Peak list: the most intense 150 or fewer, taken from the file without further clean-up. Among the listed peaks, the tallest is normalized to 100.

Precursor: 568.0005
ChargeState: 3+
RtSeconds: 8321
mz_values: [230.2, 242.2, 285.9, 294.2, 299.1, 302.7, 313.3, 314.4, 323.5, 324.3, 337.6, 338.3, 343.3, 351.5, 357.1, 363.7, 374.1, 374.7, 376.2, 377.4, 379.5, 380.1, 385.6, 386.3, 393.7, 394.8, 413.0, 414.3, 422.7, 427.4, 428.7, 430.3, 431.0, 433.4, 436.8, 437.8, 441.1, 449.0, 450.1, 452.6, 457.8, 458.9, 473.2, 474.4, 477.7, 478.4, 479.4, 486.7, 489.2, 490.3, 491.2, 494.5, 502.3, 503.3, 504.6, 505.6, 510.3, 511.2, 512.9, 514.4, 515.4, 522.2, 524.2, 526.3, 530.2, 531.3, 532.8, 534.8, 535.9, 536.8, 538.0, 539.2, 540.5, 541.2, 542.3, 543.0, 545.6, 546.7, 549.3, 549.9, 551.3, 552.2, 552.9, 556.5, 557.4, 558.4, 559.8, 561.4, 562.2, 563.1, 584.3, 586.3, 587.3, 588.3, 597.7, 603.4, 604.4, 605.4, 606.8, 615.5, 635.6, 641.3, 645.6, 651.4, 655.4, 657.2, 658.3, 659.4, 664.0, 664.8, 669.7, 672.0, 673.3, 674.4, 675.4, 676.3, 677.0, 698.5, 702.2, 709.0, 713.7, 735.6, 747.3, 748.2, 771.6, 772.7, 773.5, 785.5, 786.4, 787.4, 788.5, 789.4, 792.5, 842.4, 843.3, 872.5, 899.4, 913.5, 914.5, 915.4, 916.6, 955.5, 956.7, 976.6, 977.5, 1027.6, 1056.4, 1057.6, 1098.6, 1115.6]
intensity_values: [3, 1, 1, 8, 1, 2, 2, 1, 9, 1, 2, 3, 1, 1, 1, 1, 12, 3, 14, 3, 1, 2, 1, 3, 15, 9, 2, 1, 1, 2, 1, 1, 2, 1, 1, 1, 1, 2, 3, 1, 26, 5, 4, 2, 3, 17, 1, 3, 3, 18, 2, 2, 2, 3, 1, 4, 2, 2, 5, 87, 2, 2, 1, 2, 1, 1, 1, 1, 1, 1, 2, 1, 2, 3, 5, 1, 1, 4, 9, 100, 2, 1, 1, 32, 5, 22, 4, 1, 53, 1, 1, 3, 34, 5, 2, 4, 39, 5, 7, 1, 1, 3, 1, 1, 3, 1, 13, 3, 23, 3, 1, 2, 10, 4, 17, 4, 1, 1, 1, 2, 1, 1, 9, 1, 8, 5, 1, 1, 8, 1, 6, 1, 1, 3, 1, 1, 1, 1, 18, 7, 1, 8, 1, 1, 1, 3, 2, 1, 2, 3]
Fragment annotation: y1 +K(+229.16) = 376.2 | y2 +N = 490.3 | y3 +N = 604.4 | y3++ = 302.7 | y4 +A = 675.4 | y5 +L = 788.5 | b3 +(+229.16)-SLQ = 558.4 | b4 +D = 673.3 | b5 +L = 786.4 | b5++ = 393.7 | b6 +Q = 914.5 | b6++ = 457.8 | b7 +L = 1027.6 | b7++ = 514.4 | b8 +A = 1098.6 | b8++ = 549.9 | b9++ +N = 606.8 | b10++ +N = 664.0 | y2-NH3 = 473.2 | y3-H2O = 586.3 | y3-NH3 = 587.3 | y4-NH3 = 658.3 | p-H2O+++ = 562.2 | y1 iso1 = 377.4 | y2 iso1 = 491.2 | y3-NH3 iso1 = 588.3 | y3 iso1 = 605.4 | y4-NH3 iso1 = 659.4 | b4 iso1 = 674.4 | y4 iso1 = 676.3 | b5 iso1 = 787.4 | y5 iso1 = 789.4 | b6 iso1 = 915.4
Best match: (+229.16)-SLQDLQLANNK(+229.16)
Match confidence: near certain, 99%
Mass error: -1.8 ppm
Share of listed intensity explained: 64%
Bond coverage: 8 of 10
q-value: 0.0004
Species: Rattus norvegicus
Neutral mass: 1700.980 Da
Stretches of unproven order: S1-Q3

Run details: Source organism: Rattus norvegicus. The sample: strain: Han Wistar (RjHan:WI); time: 12 weeks on diet; diet: CDAA and CSAA animals mixed in one TMT plex. Enzymatic digestion was performed using trypsin. The instrument in this experiment was Orbitrap Fusion Lumos; ions were fragmented by CID. Fragment masses are of low resolution, good to about 0.5 m/z.